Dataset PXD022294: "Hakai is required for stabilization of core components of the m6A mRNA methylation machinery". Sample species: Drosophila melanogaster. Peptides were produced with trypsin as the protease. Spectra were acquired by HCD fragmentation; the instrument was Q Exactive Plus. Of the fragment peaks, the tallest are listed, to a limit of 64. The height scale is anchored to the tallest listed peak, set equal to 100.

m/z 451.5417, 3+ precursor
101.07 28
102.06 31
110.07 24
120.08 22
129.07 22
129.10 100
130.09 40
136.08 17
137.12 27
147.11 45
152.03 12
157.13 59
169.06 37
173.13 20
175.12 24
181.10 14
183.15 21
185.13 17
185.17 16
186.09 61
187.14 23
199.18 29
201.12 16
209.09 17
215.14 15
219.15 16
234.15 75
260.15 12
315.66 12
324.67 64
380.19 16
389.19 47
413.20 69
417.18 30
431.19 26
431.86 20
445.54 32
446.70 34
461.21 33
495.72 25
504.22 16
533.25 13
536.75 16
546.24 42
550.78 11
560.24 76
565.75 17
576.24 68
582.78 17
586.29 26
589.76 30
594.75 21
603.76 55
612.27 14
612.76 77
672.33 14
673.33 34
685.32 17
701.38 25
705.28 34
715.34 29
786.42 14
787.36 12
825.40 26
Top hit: (ac)-RFDDEERESK (moderate)
Matched peaks:
101.07 28 none
102.06 31 imm(E)
110.07 24 none
120.08 22 imm(F)
129.07 22 none
129.10 100 y1-H2O+
130.09 40 y1-NH3+
136.08 17 none
137.12 27 none
147.11 45 y1+
152.03 12 none
157.13 59 none
169.06 37 none
173.13 20 none
175.12 24 none
181.10 14 none
183.15 21 none
185.13 17 none
185.17 16 none
186.09 61 none
187.14 23 none
199.18 29 none
201.12 16 none
209.09 17 none
215.14 15 none
219.15 16 none
234.15 75 y2+
260.15 12 y4++
315.66 12 y5-H2O++
324.67 64 y5++
380.19 16 y6-H2O++
389.19 47 y6++
413.20 69 none
417.18 30 none
431.19 26 none
431.86 20 none
445.54 32 precursor-H2O+++
446.70 34 y7++
461.21 33 b3+
495.72 25 b7++
504.22 16 y8++
533.25 13 none
536.75 16 none
546.24 42 none
550.78 11 none
560.24 76 b8++
565.75 17 none
576.24 68 b4+
582.78 17 none
586.29 26 none
589.76 30 none
594.75 21 b9-H2O++
603.76 55 b9++
612.27 14 none
612.76 77 none
672.33 14 none
673.33 34 none
685.32 17 none
701.38 25 none
705.28 34 b5+
715.34 29 none
786.42 14 none
787.36 12 none
825.40 26 none